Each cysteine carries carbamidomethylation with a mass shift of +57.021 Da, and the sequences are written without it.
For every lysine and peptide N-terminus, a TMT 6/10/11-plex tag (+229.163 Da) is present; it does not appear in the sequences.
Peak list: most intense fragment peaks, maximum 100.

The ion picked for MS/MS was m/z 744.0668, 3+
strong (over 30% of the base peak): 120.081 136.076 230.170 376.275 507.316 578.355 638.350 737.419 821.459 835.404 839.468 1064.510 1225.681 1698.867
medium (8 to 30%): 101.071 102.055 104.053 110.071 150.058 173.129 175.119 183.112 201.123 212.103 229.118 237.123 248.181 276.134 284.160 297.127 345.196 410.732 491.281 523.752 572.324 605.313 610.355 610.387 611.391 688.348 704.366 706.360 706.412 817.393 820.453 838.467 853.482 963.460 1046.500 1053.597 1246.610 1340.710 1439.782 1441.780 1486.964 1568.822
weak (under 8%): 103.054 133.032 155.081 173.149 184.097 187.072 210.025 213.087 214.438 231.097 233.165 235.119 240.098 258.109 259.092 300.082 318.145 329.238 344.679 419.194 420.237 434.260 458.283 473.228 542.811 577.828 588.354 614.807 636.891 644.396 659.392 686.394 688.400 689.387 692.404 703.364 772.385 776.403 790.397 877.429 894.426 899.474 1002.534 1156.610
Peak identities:
376.275	y1 +K
507.316	y2 +M
578.355	y3 +A
706.412	y4 +Q
853.482	y5 +F
1053.597	y7 +SL
345.196	b1 +D
605.313	b3 +PY
706.360	b4 +T
835.404	b5 +E
963.460	b6 +Q
1064.510	b7 +T
688.400	y4-H2O
689.387	y4-NH3
688.348	b4-H2O
817.393	b5-H2O
1046.500	b7-H2O
1246.610	b9-H2O
101.071	imm(Q)
102.055	imm(E)
104.053	imm(M)
120.081	imm(F)
136.076	imm(Y)
230.170	whole tag
Candidate peptides:
1. DPYTEQTISLFQAMK	99%
Theoretical neutral mass: 2229.1757 Da; Error: +1.3 ppm; Explained intensity: 45%; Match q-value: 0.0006; Source protein: Plectin (PLEC, Q15149); Location: 3910-3924; Neutral mass: 2229.179 Da

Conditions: The sample was sourced from Homo sapiens. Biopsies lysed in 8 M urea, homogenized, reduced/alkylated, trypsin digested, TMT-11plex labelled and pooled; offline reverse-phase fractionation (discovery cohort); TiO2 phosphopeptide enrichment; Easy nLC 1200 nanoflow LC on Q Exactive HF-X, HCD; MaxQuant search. Digestion was done with trypsin. Note that the instrument was Q Exactive HF-X. These are deconvoluted peaks, so an ion of higher charge, the precursor included, can appear at its 1+ m/z.